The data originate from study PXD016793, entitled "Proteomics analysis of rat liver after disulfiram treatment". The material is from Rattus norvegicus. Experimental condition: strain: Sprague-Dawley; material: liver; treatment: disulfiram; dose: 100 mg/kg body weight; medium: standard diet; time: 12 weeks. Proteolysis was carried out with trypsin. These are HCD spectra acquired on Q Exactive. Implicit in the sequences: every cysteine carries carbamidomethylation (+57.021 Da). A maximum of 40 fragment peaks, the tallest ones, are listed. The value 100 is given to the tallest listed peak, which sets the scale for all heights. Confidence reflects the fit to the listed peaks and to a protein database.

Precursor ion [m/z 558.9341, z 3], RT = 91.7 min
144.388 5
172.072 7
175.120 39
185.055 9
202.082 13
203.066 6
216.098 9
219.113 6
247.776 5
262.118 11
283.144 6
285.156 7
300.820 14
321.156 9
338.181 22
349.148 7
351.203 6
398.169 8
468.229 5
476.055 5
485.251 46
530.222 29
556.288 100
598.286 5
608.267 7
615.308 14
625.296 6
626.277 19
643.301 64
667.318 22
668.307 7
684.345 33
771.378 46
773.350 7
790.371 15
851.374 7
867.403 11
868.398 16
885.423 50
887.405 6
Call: DDKGNLFNSQAFYR (very high, 99%)
Elemental formula: C74H107N21O24
Theoretical neutral mass: 1673.7798 Da
Intensity explained: 88%
Bonds covered: 9 of 13
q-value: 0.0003
Species: Rattus norvegicus
Observed mass: 1673.780 Da
Ion assignments:
144.388 5 n/a
172.072 7 GN internal
175.120 39 y1+
185.055 9 n/a
202.082 13 NS internal
203.066 6 a2+
216.098 9 SQ internal
219.113 6 AF internal
247.776 5 n/a
262.118 11 FN internal
283.144 6 n/a
285.156 7 GNL internal
300.820 14 n/a
321.156 9 y2-NH3+
338.181 22 y2+
349.148 7 FNS internal
351.203 6 n/a
398.169 8 b4-H2O+
468.229 5 y3-NH3+
476.055 5 n/a
485.251 46 y3+
530.222 29 b5+
556.288 100 y4+
598.286 5 n/a
608.267 7 n/a
615.308 14 a6+
625.296 6 b6-H2O+
626.277 19 b6-NH3+
643.301 64 b6+
667.318 22 y5-NH3+
668.307 7 n/a
684.345 33 y5+
771.378 46 y6+
773.350 7 b7-NH3+
790.371 15 b7+
851.374 7 n/a
867.403 11 y7-H2O+
868.398 16 y7-NH3+
885.423 50 y7+
887.405 6 n/a